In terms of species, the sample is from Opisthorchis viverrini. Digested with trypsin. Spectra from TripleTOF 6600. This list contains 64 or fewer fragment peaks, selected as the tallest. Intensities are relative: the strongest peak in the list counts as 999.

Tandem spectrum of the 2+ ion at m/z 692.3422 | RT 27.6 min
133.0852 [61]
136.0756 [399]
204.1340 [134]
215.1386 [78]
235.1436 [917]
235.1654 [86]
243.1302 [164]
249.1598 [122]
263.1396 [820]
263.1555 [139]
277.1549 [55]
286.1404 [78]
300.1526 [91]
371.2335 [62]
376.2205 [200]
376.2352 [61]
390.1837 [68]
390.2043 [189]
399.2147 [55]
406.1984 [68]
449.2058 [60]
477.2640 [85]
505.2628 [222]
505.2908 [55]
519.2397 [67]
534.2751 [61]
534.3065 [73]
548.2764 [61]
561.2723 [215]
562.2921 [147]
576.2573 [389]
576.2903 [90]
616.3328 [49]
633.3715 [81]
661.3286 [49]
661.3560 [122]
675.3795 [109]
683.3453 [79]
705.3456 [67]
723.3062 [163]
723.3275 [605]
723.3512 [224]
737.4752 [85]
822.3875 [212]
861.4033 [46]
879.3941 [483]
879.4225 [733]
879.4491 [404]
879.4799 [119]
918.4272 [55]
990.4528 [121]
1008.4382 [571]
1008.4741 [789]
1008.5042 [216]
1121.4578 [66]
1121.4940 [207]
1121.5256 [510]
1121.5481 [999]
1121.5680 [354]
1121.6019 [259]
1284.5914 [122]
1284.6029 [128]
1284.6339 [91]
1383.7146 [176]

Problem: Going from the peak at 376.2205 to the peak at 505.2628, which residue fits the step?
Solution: Subtraction gives 129.0423, which matches the residue mass of glutamate (E) (129.0426).

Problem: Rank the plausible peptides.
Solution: VYLEGVFGEGEGK
Assignment confidence: 99%

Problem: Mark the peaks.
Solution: Y immonium 136.0756; y2 204.1340; a2 235.1436; int(YL-CO) 249.1598; b2 263.1396; int(YL) 277.1549; int(EGV) 286.1404; int(LEG) 300.1526; b3 376.2205; y4 390.2043; int(YLE) 406.1984; b4 505.2628; y5 519.2397; y11++ 561.2723; b5 562.2921; y6 576.2573; b6 661.3560; precursor-H2O++ 683.3453; y7 723.3275; y8 822.3875; y9-H2O 861.4033; y9 879.4225; y10-H2O 990.4528; y10 1008.4741; y11 1121.5481; y12 1284.6029

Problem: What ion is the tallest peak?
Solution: The peak at m/z 1121.5481 is assigned to y11, which represents the last 11 residues (LEGVFGEGEGK), charge 1+.